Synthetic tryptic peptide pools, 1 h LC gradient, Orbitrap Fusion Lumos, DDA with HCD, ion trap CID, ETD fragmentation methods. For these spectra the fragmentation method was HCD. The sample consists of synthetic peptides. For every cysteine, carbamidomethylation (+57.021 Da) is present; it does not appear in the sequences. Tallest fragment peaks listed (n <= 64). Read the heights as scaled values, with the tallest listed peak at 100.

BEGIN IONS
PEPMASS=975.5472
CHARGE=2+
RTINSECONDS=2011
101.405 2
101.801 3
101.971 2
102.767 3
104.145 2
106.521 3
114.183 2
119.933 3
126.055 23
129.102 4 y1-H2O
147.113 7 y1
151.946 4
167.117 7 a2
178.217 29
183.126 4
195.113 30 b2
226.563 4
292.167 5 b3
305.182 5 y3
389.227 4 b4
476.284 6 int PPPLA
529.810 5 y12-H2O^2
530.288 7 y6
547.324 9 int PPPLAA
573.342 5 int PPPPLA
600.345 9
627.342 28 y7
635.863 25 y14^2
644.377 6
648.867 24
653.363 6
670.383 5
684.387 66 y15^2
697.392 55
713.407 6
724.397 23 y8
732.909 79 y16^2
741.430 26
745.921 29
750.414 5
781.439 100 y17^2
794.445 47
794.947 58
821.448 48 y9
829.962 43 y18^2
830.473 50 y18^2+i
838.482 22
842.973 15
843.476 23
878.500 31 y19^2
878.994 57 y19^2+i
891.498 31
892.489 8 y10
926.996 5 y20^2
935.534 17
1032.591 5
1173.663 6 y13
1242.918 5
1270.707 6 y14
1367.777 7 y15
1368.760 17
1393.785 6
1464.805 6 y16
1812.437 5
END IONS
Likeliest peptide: PPPPPPPPPLAAPPPPGASAK
Estimated confidence: 0.99
Formula: C94H144N22O23 | Theoretical neutral mass: 1949.0775 Da | Precursor mass error: +1.2 ppm | Share of listed intensity explained: 57%